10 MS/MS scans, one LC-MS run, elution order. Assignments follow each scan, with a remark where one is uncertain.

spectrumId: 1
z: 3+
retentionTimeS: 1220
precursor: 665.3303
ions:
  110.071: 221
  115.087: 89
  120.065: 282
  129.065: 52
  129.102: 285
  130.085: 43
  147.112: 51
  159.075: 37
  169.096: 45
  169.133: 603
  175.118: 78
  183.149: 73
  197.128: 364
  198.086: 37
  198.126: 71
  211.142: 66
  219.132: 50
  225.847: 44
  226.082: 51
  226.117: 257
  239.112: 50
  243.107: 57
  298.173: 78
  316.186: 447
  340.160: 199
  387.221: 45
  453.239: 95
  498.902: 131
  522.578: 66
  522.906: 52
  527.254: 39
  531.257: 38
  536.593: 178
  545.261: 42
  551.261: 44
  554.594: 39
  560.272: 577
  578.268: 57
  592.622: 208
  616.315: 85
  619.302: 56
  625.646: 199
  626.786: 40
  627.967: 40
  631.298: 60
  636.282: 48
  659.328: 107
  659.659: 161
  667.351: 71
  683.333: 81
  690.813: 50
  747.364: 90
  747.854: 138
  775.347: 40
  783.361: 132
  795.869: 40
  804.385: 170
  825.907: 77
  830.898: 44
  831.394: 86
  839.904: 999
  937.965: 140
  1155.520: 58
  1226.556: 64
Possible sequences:
1. IPQNPSPHTHQQQNAPVT (99%)
Elemental formula: C85H132N28O28 | From protein: AT-rich interactive domain-containing protein 2 (ARID2, Q68CP9)
Annotation:
| m/z | ion |
|---|---|
| 110.07 | imm(H) |
| 120.07 | y_1 |
| 169.10 | internal AP |
| 169.13 | internal PV-CO |
| 183.15 | a_2 |
| 197.13 | internal PV |
| 211.14 | b_2 |
| 219.13 | y_2 |
| 226.12 | internal PQ |
| 239.11 | internal HT |
| 243.11 | internal QN |
| 298.17 | y_3-H2O |
| 316.19 | y_3 |
| 340.16 | internal PQN |
| 387.22 | y_4 |
| 453.24 | b_4 |
| 619.30 | b_11²⁺ |
| 659.33 | prec-H2O³⁺ |
| 659.66 | prec-NH3³⁺ |
| 683.33 | b_12²⁺ |
| 747.36 | b_13²⁺ |
| 795.87 | b_14-NH3²⁺ |
| 804.39 | b_14²⁺ |
| 830.90 | b_15-H2O²⁺ |
| 831.39 | b_15-NH3²⁺ |
| 839.90 | b_15²⁺ |
| 937.97 | b_17²⁺ |

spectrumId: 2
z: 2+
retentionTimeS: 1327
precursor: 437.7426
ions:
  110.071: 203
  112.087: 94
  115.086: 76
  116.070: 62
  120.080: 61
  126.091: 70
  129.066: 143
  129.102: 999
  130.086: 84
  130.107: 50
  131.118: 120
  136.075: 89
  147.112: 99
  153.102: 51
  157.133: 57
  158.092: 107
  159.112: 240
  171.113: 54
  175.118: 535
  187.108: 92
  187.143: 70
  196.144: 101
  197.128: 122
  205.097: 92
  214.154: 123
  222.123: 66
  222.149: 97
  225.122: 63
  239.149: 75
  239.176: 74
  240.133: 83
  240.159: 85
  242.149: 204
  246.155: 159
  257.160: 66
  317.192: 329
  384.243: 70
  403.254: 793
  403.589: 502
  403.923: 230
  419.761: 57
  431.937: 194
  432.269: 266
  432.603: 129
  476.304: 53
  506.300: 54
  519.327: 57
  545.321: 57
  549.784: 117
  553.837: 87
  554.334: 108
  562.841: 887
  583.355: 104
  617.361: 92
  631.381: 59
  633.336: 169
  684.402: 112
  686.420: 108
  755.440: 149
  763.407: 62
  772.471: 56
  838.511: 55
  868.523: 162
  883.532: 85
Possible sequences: no reliable match

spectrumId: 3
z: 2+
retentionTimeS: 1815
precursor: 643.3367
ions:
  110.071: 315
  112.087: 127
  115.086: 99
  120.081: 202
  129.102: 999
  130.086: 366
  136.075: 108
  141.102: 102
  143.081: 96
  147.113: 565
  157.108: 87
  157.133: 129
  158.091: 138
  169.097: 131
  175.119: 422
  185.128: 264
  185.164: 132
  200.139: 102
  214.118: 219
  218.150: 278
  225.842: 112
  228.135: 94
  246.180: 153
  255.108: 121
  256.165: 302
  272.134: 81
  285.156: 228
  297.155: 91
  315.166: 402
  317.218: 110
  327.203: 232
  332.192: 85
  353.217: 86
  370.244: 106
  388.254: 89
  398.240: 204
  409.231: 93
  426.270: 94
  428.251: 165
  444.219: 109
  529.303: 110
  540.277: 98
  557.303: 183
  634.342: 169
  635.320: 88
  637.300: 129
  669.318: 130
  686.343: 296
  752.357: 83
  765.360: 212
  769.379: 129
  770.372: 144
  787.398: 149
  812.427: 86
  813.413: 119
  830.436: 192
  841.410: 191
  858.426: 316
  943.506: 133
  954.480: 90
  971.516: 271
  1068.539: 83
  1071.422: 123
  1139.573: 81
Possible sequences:
1. RDTALETALN(-nh3)AK (75%)
Annotation:
| m/z | ion |
|---|---|
| 112.09 | imm(R-NH3) |
| 129.10 | y_1-H2O |
| 130.09 | y_1-NH3 |
| 147.11 | y_1 |
| 200.14 | y_2-H2O |
| 218.15 | y_2 |
| 255.11 | b_2-NH3 |
| 272.13 | b_2 |
| 297.16 | y_3-H2O |
| 315.17 | y_3 |
| 428.25 | y_4 |
| 444.22 | b_4 |
| 540.28 | b_5-NH3 |
| 557.30 | b_5 |
| 634.34 | prec-H2O²⁺ |
| 669.32 | b_6-NH3 |
| 686.34 | b_6 |
| 769.38 | b_7-H2O |
| 770.37 | b_7-NH3 |
| 787.40 | b_7 |
| 830.44 | a_8 |
| 841.41 | b_8-NH3 |
| 858.43 | b_8 |
| 954.48 | b_9-NH3 |
| 971.52 | b_9 |
| 1068.54 | b_10 |
| 1139.57 | b_11 |

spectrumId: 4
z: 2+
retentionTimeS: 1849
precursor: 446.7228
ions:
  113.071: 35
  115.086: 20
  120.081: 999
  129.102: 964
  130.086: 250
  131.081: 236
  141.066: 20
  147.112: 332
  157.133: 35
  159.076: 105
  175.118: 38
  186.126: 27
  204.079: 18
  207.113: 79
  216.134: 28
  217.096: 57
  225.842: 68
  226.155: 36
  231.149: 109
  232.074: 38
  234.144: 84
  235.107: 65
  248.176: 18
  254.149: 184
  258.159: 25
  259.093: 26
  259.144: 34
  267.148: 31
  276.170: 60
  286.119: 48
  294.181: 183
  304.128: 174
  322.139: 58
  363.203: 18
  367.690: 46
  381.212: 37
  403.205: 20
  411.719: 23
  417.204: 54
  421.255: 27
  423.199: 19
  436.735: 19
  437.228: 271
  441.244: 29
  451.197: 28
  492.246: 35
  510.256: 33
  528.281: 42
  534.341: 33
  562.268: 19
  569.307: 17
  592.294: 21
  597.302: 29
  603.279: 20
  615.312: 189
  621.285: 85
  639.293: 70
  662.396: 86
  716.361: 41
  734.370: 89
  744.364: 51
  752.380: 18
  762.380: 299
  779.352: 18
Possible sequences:
1. SALE(-h2o)EFSK (65%)
2. SALEE(-h2o)FSK (10%)
Positional isomers that this scan does not fully resolve.
Annotation, taking the likeliest candidate:
| m/z | ion |
|---|---|
| 120.08 | imm(F) |
| 129.10 | y_1-H2O |
| 130.09 | y_1-NH3 |
| 131.08 | a_2 |
| 141.07 | b_2-H2O |
| 147.11 | y_1 |
| 159.08 | b_2 |
| 207.11 | internal FS-CO |
| 216.13 | y_2-H2O |
| 217.10 | internal FS-H2O |
| 234.14 | y_2 |
| 235.11 | internal FS |
| 254.15 | b_3-H2O |
| 363.20 | y_3-H2O |
| 367.69 | y_6²⁺ |
| 381.21 | y_3 |
| 403.21 | y_7²⁺ |
| 492.25 | y_4-H2O |
| 510.26 | y_4 |
| 603.28 | y_5-H2O |
| 621.29 | y_5 |
| 716.36 | y_6-H2O |
| 734.37 | y_6 |

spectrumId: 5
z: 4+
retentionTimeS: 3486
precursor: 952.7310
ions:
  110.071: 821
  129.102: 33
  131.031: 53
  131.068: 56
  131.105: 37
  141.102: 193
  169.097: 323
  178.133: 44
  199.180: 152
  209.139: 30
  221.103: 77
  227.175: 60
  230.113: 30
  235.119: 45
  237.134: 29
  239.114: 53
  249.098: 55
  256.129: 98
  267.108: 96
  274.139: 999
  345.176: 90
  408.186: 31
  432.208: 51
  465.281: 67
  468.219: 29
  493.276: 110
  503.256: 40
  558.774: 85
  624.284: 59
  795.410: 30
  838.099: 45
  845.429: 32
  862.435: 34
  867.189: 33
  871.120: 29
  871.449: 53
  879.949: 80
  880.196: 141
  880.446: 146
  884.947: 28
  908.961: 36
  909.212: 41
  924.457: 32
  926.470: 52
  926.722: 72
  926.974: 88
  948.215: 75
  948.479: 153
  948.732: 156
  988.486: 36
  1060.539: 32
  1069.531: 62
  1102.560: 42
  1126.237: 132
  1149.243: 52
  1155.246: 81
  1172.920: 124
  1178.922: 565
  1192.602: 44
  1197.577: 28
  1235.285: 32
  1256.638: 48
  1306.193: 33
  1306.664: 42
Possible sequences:
1. LIEHPSSSHQMLSEIRPQAIEQVQTQTHVASAPAS (90%)
Elemental formula: C162H263N49O55S | From protein: AT-rich interactive domain-containing protein 2 (ARID2, Q68CP9)
Annotation:
| m/z | ion |
|---|---|
| 110.07 | imm(H) |
| 141.10 | internal AP-CO |
| 169.10 | internal AP |
| 199.18 | a_2 |
| 209.14 | internal HV-CO |
| 221.10 | internal TH-H2O |
| 227.18 | b_2 |
| 230.11 | internal QT |
| 235.12 | internal HP |
| 237.13 | internal HV |
| 239.11 | internal TH |
| 249.10 | internal EH-H2O |
| 256.13 | y_3-H2O |
| 267.11 | internal EH |
| 274.14 | y_3 |
| 345.18 | y_4 |
| 432.21 | y_5 |
| 465.28 | a_4 |
| 468.22 | internal TQTH |
| 493.28 | b_4 |
| 503.26 | y_6 |
| 558.77 | b_10²⁺ |
| 624.28 | b_11²⁺ |
| 795.41 | b_21³⁺ |
| 838.10 | b_22³⁺ |
| 845.43 | b_15²⁺ |
| 871.12 | b_23³⁺ |
| 871.45 | b_23³⁺ M+1 |
| 924.46 | y_18-H2O²⁺ |
| 948.22 | prec-H2O⁴⁺ |
| 948.48 | prec-NH3⁴⁺ |
| 948.73 | prec-NH3⁴⁺ M+1 |
| 988.49 | b_9 |
| 1069.53 | y_11 |
| 1102.56 | b_29³⁺ |
| 1126.24 | b_30³⁺ |
| 1155.25 | b_31³⁺ |
| 1178.92 | b_32³⁺ |
| 1192.60 | b_21²⁺ |
| 1197.58 | y_12 |
| 1256.64 | b_22²⁺ |
| 1306.19 | b_23²⁺ |

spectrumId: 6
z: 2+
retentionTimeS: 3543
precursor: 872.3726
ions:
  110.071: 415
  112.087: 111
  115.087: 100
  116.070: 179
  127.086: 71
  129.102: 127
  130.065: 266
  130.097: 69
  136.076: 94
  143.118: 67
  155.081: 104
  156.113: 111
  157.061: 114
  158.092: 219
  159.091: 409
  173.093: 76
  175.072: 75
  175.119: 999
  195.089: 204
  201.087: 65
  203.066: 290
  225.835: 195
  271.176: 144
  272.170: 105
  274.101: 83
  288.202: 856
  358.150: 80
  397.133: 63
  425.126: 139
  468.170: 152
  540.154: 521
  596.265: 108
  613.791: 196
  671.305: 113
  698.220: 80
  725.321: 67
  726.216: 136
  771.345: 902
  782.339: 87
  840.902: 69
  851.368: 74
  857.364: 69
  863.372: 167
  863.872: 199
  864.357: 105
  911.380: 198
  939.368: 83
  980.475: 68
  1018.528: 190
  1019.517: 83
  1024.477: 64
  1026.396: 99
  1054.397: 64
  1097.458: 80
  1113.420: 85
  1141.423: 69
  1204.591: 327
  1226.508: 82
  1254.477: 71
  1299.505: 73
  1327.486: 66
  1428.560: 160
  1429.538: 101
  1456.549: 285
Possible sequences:
1. SDAEDGEGTVASWELR and a sodium ion in place of a proton (+21.982 Da), position not fixed by the fragments (90%)
From protein: SWI/SNF-related matrix-associated actin-dependent regulator of chromatin subfamily D member 1 (SMARCD1, Q96GM5)
Annotation:
| m/z | ion |
|---|---|
| 112.09 | imm(R-NH3) |
| 158.09 | y_1-NH3 |
| 159.09 | imm(W) |
| 175.07 | a_2 |
| 175.12 | y_1 |
| 203.07 | b_2 |
| 271.18 | y_2-NH3 |
| 274.10 | b_3 |
| 288.20 | y_2 |
| 397.13 | a_4 |
| 425.13 | b_4 |
| 540.15 | b_5 |
| 698.22 | a_7 |
| 726.22 | b_7 |
| 771.35 | y_14²⁺ |
| 863.37 | prec-H2O²⁺ |
| 863.87 | prec-H2O²⁺ M+1 |
| 1018.53 | y_9 |
| 1026.40 | a_11 |
| 1054.40 | b_11 |
| 1141.42 | b_12 |
| 1204.59 | y_11 |
| 1456.55 | b_14 |

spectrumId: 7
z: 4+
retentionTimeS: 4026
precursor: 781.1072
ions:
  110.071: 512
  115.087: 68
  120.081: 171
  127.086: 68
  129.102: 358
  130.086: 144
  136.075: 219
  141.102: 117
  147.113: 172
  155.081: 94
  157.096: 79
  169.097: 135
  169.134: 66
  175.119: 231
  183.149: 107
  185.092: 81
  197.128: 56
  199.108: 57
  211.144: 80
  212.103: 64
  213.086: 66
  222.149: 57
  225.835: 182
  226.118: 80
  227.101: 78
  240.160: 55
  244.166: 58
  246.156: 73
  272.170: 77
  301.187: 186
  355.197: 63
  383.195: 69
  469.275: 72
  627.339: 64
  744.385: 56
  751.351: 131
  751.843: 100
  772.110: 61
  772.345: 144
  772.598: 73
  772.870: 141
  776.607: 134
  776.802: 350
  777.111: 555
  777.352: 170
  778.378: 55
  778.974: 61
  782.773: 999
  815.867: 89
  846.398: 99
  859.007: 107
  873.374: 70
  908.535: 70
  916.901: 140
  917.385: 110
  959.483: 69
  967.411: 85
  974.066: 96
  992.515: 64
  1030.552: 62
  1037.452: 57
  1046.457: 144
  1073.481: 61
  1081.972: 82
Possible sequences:
1. PAFGLESSGIAGTTSDEPERIEESGNDEAR (90%)
Elemental formula: C128H201N37O54 | From protein: SWI/SNF complex subunit SMARCC2 (SMARCC2, Q8TAQ2)
Annotation:
| m/z | ion |
|---|---|
| 120.08 | imm(F) |
| 141.10 | a_2 |
| 169.10 | b_2 |
| 175.12 | y_1 |
| 246.16 | y_2 |
| 751.35 | y_13²⁺ |
| 776.61 | prec-H2O⁴⁺ |
| 815.87 | y_14²⁺ |
| 846.40 | b_9 |
| 873.37 | y_15²⁺ |
| 916.90 | y_16²⁺ |
| 959.48 | b_10 |
| 1037.45 | y_19-H2O²⁺ |
| 1046.46 | y_19²⁺ |
| 1081.97 | y_20²⁺ |

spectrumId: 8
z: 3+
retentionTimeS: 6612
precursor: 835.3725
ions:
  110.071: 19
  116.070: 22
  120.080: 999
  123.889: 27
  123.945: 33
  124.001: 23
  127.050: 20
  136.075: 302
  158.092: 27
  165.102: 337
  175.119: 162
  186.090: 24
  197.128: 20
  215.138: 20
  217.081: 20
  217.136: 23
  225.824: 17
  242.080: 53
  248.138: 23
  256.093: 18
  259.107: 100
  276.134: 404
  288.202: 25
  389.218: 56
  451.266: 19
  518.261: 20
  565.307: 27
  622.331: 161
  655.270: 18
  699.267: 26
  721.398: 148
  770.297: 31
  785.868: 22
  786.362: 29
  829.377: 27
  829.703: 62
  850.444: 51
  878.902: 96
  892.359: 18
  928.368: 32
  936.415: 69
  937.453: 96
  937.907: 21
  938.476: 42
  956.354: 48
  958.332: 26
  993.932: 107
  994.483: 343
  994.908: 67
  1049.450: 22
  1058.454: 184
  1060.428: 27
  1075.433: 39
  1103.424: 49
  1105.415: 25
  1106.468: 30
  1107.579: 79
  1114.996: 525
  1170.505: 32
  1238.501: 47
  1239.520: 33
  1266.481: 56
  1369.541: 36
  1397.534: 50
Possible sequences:
1. FQLEDDGEFYMIGSEVGNYLR and a sodium ion in place of a proton (+21.982 Da), position not fixed by the fragments (90%)
From protein: SWI/SNF-related matrix-associated actin-dependent regulator of chromatin subfamily B member 1 (SMARCB1, Q12824)
Annotation:
| m/z | ion |
|---|---|
| 120.08 | imm(F) |
| 136.08 | imm(Y) |
| 158.09 | y_1-NH3 |
| 175.12 | y_1 |
| 217.08 | internal SE |
| 248.14 | a_2 |
| 259.11 | b_2-NH3 |
| 276.13 | b_2 |
| 288.20 | y_2 |
| 389.22 | b_3 |
| 451.27 | y_3 |
| 518.26 | b_4 |
| 565.31 | y_4 |
| 622.33 | y_5 |
| 655.27 | b_5 |
| 721.40 | y_6 |
| 770.30 | b_6 |
| 829.38 | prec-H2O³⁺ |
| 829.70 | prec-NH3³⁺ |
| 850.44 | y_7 |
| 928.37 | a_8 |
| 956.35 | b_8 |
| 993.93 | y_17²⁺ |
| 994.48 | y_9 |
| 1049.45 | y_18-H2O²⁺ |
| 1058.45 | y_18²⁺ |
| 1075.43 | a_9 |
| 1103.42 | b_9 |
| 1106.47 | y_19-NH3²⁺ |
| 1107.58 | y_10 |
| 1115.00 | y_19²⁺ |
| 1170.51 | y_20-NH3²⁺ |
| 1238.50 | a_10 |
| 1266.48 | b_10 |
| 1369.54 | a_11 |
| 1397.53 | b_11 |

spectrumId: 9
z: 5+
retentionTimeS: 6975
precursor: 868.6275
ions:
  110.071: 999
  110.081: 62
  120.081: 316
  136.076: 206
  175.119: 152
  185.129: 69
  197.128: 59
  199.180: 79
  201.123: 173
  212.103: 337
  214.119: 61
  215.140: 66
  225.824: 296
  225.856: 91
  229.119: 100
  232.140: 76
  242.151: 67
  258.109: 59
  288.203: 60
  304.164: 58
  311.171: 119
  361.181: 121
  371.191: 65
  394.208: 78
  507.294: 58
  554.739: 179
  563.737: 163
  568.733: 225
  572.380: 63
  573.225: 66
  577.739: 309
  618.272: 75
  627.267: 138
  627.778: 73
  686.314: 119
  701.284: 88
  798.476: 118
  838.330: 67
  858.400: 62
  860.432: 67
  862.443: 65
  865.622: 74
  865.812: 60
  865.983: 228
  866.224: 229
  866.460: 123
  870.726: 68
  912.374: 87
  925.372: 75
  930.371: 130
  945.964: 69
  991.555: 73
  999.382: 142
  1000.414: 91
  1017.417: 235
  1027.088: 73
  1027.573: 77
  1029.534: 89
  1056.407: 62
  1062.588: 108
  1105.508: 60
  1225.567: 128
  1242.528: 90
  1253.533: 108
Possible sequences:
1. RDLEGDEDSHVPNVTLLIQELIHNLFVSVMSHQDD(-h2o)EGR (20%)
2. RDLEGDEDSHVPNVTLLIQELIHNLFVSVMSHQD(-h2o)DEGR (20%)
Positional isomers that this scan does not fully resolve.
Annotation, taking the likeliest candidate:
| m/z | ion |
|---|---|
| 110.07 | imm(H) |
| 120.08 | imm(F) |
| 175.12 | y_1 |
| 197.13 | internal VP |
| 201.12 | internal VT |
| 212.10 | internal PN |
| 214.12 | internal NV |
| 215.14 | internal TL |
| 229.12 | internal DL |
| 232.14 | y_2 |
| 242.15 | internal IQ |
| 258.11 | internal QE |
| 311.17 | internal VPN |
| 361.18 | y_3 |
| 371.19 | internal IQE |
| 568.73 | b_10-H2O²⁺ |
| 573.23 | y_5 |
| 577.74 | b_10²⁺ |
| 618.27 | b_11-H2O²⁺ |
| 627.27 | b_11²⁺ |
| 686.31 | b_6 |
| 701.28 | y_6 |
| 838.33 | y_7 |
| 858.40 | y_15²⁺ |
| 912.37 | b_8-H2O |
| 925.37 | y_8 |
| 930.37 | b_8 |
| 945.96 | b_17²⁺ |
| 999.38 | b_9-H2O |
| 1017.42 | b_9 |
| 1029.53 | y_27³⁺ |
| 1056.41 | y_9 |
| 1242.53 | y_11 |
| 1253.53 | b_11 |

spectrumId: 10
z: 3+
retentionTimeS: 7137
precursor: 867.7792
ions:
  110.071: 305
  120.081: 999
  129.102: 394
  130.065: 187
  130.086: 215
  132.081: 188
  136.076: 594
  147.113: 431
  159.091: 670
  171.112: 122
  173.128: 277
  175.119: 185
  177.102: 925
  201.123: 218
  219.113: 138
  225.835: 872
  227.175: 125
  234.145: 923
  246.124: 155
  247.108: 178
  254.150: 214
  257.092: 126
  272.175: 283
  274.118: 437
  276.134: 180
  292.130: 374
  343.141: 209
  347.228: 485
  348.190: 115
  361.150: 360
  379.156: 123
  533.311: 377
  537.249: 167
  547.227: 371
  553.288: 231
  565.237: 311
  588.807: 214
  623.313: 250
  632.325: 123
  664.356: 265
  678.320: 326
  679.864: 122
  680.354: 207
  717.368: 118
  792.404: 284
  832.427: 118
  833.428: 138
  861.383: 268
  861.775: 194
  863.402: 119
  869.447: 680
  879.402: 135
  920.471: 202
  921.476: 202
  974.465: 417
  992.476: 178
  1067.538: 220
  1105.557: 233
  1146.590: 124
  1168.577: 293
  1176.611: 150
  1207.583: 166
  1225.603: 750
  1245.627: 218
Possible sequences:
1. (cam)-FSSWIGGSILASLGTFQQMWISK (35%)
Annotation:
| m/z | ion |
|---|---|
| 120.08 | imm(F) |
| 129.10 | y_1-H2O |
| 130.09 | y_1-NH3 |
| 147.11 | y_1 |
| 159.09 | imm(W) |
| 171.11 | internal IG |
| 173.13 | internal SI-CO |
| 177.10 | a_1 |
| 201.12 | internal SI |
| 227.18 | internal IL |
| 234.15 | y_2 |
| 274.12 | b_2-H2O |
| 276.13 | internal FQ |
| 292.13 | b_2 |
| 347.23 | y_3 |
| 361.15 | b_3-H2O |
| 379.16 | b_3 |
| 533.31 | y_4 |
| 537.25 | a_4 |
| 547.23 | b_4-H2O |
| 565.24 | b_4 |
| 664.36 | y_5 |
| 678.32 | b_5 |
| 792.40 | y_6 |
| 861.38 | b_8-H2O |
| 861.78 | prec-H2O³⁺ |
| 879.40 | b_8 |
| 920.47 | y_7 |
| 921.48 | y_7 M+1 |
| 974.47 | b_9-H2O |
| 992.48 | b_9 |
| 1067.54 | y_8 |
| 1105.56 | b_10 |
| 1146.59 | y_21-H2O²⁺ |
| 1168.58 | y_9 |
| 1176.61 | b_11 |
| 1207.58 | y_10-H2O |
| 1225.60 | y_10 |
| 1245.63 | b_12-H2O |

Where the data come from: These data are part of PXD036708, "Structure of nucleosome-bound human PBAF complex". Sample from Homo sapiens. Experimental condition: strain: Expi293F; material: purified recombinant PBAF complex bound to acetylated nucleosome; treatment: DSS cross-linking with ADP-BeF3. Enzymatic digestion was performed using trypsin. Fragment spectra were generated by HCD and measured on Q Exactive.